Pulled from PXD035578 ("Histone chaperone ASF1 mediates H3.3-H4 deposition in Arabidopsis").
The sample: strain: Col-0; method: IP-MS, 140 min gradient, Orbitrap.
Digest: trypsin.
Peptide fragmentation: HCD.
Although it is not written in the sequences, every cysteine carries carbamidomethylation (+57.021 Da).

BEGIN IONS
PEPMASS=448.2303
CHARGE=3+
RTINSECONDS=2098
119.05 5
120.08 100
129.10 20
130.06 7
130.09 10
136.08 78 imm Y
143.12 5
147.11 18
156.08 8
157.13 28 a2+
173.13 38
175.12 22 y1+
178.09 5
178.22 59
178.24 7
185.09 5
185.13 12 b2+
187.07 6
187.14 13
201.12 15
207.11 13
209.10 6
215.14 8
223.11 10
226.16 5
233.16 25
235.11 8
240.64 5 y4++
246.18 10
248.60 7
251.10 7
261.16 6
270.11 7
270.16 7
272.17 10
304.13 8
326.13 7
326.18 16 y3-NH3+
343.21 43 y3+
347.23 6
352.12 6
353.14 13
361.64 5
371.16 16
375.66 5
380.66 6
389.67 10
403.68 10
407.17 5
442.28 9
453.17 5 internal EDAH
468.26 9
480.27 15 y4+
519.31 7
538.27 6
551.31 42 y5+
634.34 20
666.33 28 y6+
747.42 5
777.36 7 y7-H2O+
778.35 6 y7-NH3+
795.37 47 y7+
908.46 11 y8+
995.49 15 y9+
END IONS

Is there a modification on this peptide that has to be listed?
No, none.

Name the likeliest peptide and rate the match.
{"LAYSIEDAHPAR": "very high"}

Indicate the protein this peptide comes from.
F16G16.2 protein (F16G16.2, Q9SS57), residues 266 to 277; it is shared, with other genes numbering 1.

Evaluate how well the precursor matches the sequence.
The theoretical value, m/z 448.2298, yields a relative error of +1.0 ppm.

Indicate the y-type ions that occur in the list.
y1, y3, y4, y5, y6, y7, y8 and y9.